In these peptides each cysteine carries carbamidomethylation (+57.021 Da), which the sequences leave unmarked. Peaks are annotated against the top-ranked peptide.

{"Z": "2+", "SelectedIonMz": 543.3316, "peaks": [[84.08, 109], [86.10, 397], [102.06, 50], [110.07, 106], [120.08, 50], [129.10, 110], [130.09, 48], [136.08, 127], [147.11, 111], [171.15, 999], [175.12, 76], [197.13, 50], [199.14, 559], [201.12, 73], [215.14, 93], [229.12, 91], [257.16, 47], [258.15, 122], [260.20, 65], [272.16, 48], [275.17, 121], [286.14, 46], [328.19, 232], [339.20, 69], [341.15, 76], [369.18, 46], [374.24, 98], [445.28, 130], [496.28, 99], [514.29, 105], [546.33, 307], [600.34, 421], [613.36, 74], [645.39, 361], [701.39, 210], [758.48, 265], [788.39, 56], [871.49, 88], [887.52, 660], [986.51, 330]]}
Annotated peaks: {"y1 +K": 147.11, "y2 +Q": 275.17, "y3 +V": 374.24, "y4 +A": 445.28, "y5 +T": 546.33, "y6 +V": 645.39, "y7 +I": 758.48, "y8 +E": 887.52, "b2 +VV": 199.14, "b3 +E": 328.19, "y1-H2O": 129.10, "y1-NH3": 130.09, "y2-H2O": 257.16, "y2-NH3": 258.15, "a2": 171.15, "internal-VT": 201.12, "internal-VE": 229.12, "internal-VTA": 272.16, "imm. K-NH3": 84.08, "imm. L/I": 86.10, "imm. E": 102.06}
Possible peptides:
* VVEIVTAVQK [99%]
Modifications: none | Chemical formula: C49H88N12O15 | Monoisotopic mass: 1084.6492 Da | Intensity explained: 69% | Bond coverage: 8 of 9 | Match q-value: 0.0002 | From protein: Glutamate racemase (murI, A0A330GGL2) | Measured neutral mass: 1084.649 Da | Residues the ladder does not order: none

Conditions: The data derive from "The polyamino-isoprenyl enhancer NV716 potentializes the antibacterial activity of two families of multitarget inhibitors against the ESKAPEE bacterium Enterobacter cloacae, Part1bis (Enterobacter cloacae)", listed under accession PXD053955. Sampled organism(s): Enterobacter cloacae. Sample conditions: strain: ATCC 23355; material: cell lysate; extract: streptavidin enrichment of click-labelled proteins. Digested with trypsin. Which instrument? Q Exactive Plus. These are deconvoluted peaks, so an ion of higher charge, the precursor included, can appear at its 1+ m/z.